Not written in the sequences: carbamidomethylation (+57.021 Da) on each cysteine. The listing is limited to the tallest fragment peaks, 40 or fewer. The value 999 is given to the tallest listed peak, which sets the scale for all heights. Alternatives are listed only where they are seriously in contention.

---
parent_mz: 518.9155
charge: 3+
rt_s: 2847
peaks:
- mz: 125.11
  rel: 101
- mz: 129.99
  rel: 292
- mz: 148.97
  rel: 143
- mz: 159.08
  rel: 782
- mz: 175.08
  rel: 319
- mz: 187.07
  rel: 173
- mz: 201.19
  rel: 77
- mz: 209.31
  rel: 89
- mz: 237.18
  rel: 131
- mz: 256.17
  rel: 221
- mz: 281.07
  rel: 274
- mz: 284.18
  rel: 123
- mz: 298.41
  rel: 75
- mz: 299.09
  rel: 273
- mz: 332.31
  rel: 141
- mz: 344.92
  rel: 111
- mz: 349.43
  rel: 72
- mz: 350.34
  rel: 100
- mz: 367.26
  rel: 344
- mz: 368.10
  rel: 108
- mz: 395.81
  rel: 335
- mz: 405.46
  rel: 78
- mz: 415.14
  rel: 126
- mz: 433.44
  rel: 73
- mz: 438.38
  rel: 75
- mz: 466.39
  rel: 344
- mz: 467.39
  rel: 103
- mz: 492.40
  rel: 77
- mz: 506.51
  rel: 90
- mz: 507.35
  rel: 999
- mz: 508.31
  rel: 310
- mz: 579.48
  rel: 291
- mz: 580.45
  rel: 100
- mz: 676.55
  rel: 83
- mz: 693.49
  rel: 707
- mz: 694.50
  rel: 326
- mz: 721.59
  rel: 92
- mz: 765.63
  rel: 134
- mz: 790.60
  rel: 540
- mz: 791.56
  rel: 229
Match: TQHVLWPWGCDR (near certain, 99%)
Modified residues: only the fixed ones
Chemical formula: C70H99N21O18S
Calculated monoisotopic mass: 1553.7198 Da
Mass error: +3.2 ppm
Bonds covered: 7 of 11
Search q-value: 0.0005
What each peak is:
  159.08 imm. W
  175.08 y1
  349.43 b3-H2O
  350.34 b3-NH3
  367.26 b3
  368.10 b3 13C
  395.81 y6 2+
  433.44 y3-NH3
  438.38 a4
  466.39 b4
  467.39 b4 13C
  507.35 y4
  508.31 y4 13C
  579.48 b5
  580.45 b5 13C
  693.49 y5
  694.50 y5 13C
  765.63 b6
  790.60 y6
  791.56 y6 13C

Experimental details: Sample source (organism): Sus scrofa domesticus. Experimental condition: strain: Yorkshire; material: seminal plasma extracellular vesicles; extract: ultracentrifugation-isolated vesicles, urea lysis, FASP trypsin digest. Digestion protease: trypsin. Note that the data were acquired on Orbitrap Fusion with HCD fragmentation. Fragment m/z values are accurate only to about 0.5.